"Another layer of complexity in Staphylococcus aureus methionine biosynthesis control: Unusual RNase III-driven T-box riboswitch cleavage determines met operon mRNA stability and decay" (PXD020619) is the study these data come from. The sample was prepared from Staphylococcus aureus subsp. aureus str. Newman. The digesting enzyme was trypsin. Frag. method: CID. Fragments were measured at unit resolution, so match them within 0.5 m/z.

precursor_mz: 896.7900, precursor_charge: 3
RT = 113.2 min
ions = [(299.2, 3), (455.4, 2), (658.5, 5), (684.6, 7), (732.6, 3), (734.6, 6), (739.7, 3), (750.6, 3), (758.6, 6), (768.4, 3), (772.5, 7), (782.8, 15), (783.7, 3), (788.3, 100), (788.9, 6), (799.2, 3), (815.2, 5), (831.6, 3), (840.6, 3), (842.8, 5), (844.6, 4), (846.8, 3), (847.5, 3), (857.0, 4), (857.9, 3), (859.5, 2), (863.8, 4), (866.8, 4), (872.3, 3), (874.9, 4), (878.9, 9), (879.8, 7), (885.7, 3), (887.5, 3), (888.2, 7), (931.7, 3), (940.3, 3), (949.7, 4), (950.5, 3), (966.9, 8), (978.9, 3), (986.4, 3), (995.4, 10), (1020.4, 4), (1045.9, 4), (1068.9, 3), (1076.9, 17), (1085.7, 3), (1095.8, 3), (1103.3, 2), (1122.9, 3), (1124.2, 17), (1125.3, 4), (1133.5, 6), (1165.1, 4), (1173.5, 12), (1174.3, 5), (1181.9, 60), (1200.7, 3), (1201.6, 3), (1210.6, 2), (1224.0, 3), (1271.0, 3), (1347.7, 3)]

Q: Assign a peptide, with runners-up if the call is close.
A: YYPIYGSSELGK(+8)DDPFNPAIALNK(+8)
ID confidence: 99%

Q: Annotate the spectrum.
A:
| m/z | ion |
|---|---|
| 734.6 | y(7) |
| 758.6 | y(14)++ |
| 815.2 | y(15)++ |
| 1076.9 | y(20)++ |
| 1181.9 | y(22)++ |
| 788.3 | y(22)+++ |
| 844.6 | b(7) |
| 1173.5 | b(10) |
| 847.5 | b(15)++ |
| 1210.6 | b(22)++ |
| 1124.2 | y(21)-H2O++ |
| 299.2 | a(2) |
| 995.4 | y(19)++ or y(9) |

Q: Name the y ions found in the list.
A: y7, y14, y15, y20 and y22.

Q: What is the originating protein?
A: Protein DltD (dltD, A0A0H3K6Z5), residues 63 to 86.